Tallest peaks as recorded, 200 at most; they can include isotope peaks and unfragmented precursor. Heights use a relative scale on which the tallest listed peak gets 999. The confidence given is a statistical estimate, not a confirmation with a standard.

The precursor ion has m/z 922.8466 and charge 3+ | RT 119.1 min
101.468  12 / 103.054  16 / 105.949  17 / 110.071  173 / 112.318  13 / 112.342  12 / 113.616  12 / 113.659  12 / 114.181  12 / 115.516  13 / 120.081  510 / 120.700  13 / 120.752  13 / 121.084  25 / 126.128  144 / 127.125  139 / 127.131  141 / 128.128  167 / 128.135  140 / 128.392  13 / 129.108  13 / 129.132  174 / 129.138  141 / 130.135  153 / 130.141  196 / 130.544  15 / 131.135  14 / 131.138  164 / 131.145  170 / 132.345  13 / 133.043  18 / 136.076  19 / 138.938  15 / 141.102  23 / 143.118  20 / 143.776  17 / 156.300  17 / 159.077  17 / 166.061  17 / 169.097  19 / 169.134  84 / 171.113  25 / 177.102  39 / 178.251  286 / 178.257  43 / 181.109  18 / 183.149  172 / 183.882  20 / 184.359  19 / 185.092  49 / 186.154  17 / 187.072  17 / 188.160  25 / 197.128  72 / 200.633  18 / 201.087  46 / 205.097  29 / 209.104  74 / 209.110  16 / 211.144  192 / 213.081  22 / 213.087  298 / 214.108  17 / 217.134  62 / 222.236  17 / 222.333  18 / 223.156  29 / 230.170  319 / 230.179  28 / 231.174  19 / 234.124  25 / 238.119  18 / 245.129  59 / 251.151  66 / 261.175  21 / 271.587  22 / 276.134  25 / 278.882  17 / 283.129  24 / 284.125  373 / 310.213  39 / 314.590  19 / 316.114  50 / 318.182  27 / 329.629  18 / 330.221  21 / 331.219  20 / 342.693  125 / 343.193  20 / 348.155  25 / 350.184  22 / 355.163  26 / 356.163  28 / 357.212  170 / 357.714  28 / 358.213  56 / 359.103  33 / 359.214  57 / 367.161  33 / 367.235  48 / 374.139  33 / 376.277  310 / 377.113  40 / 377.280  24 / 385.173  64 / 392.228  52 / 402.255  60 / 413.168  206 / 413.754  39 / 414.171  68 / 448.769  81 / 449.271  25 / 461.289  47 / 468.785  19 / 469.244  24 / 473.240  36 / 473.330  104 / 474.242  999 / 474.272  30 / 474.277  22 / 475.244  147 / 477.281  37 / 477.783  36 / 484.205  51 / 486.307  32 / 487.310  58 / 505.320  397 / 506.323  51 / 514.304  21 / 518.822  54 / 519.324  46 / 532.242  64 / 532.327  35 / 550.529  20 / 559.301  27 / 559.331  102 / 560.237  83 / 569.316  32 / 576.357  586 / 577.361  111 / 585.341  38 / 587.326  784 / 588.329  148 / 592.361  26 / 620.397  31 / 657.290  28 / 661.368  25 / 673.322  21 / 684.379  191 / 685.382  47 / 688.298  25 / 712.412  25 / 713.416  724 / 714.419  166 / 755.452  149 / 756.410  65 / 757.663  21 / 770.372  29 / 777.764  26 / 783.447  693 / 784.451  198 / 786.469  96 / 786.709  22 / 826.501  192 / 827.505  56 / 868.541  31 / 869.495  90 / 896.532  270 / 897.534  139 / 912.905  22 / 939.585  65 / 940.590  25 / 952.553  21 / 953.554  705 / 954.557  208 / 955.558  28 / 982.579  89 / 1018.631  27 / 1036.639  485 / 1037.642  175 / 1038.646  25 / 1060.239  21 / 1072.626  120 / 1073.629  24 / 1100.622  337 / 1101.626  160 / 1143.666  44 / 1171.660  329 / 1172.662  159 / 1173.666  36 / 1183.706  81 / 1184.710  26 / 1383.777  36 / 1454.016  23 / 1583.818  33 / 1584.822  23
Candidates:
#1 (tmt)-EDIPVLGFAPDAEFPLIHAEK(tmt) [near certain, 99%]
Modifications: a TMT 6/10/11-plex tag on the N-terminus and a TMT 6/10/11-plex tag on K21
Explained intensity: 85%
Cleavages seen: 18 of 20
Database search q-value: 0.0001
Protein: Dipeptidase (Dhaf_2770, B8FX75)
Organism: Desulfitobacterium hafniense
Observed mass: 2765.518 Da
Marked peaks: 474.242 b2, 587.326 b3, 713.416 y4, 953.554 b7, 783.447 b5, 576.357 y3, 120.081 Imm-F, 1036.639 y7, 505.320 y2, 284.125 int. APD, 1100.622 b8, 1171.660 b9, 230.170 tag ion, 376.277 y1, 213.087 int. PD, 896.532 b6, 954.557 b7 13C, 413.168 int. PDAE, 784.451 b5 13C, 130.141 reporter ion, 826.501 y5, 211.144 int. IP, 684.379 b4, 1037.642 y7 13C, 129.132 reporter ion, 110.071 Imm-H, 183.149 int. IP-CO, 131.145 reporter ion, 357.212 y4^2, 128.128 reporter ion, 714.419 y4 13C, 131.138 reporter ion, 1101.626 b8 13C, 1172.662 b9 13C, 130.135 reporter ion, 755.452 a5, 588.329 b3 13C, 475.244 b2 13C, 126.128 reporter ion, 127.131 reporter ion, 129.138 reporter ion, 128.135 reporter ion, 897.534 b6 13C, 127.125 reporter ion, 1072.626 a8, 577.361 y3 13C, 559.331 a3, 169.134 int. PV-CO, 560.237 int. PDAEF, 1183.706 y8, 209.104 int. HA, 197.128 int. PV, 414.171 int. PDAE 13C, 251.151 int. IH, 939.585 y6, 217.134 int. FP-CO, 245.129 int. FP, 487.310 y2-H2O, 359.214 b1, 827.505 y5 13C, 358.213 int. FPL, 518.822 y7^2, 506.323 y2 13C, 316.114 int. DAE, 185.092 int. PD-CO, 367.235 int. PVLG, 685.382 b4 13C, 461.289 y6-H2O^2, 519.324 y7^2 13C, 201.087 int. AE, 1143.666 a9, 177.102 int. GF-CO, 310.213 int. IPV, 413.754 y5^2, 585.341 int. PVLGFA, 1173.666 b9 13C2, 1383.777 y10, 532.327 int. PLIHA, 1583.818 b13, 569.316 b3-H2O, 868.541 a6, 223.156 int. IH-CO, 205.097 int. GF, 657.290 int. PDAEFP, 357.714 y4^2 13C, 955.558 b7 13C2, 318.182 int. LGF, 1018.631 y7-H2O, 592.361 y8^2, 1184.710 y8 13C, 355.163 int. APDA, 171.113 int. LG, 276.134 int. GFA, 940.590 y6 13C, 121.084 Imm-F 13C, 661.368 int. PLIHAE, 1038.646 y7 13C2, 348.155 int. AEF, 377.280 y1 13C, 1073.629 a8 13C, 141.102 int. AP-CO, 1584.822 b13 13C, 514.304 int. PVLGF, 331.219 a1, 143.118 int. LG-CO, 231.174 tag ion 13C, 169.097 int. AP, 181.109 int. HA-CO, 159.077 int. DA-CO, 187.072 int. DA, 131.135 reporter ion

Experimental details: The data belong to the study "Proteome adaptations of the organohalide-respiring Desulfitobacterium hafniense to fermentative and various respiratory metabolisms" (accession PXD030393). Material from Desulfitobacterium hafniense DCB-2 was analysed. Recorded for this sample: strain: DCB-2; material: cells; extract: OFF-Gel peptide fraction; fraction: 01. Enzymatic digestion was performed using trypsin. Fragmentation: HCD; instrument: Orbitrap Fusion Lumos.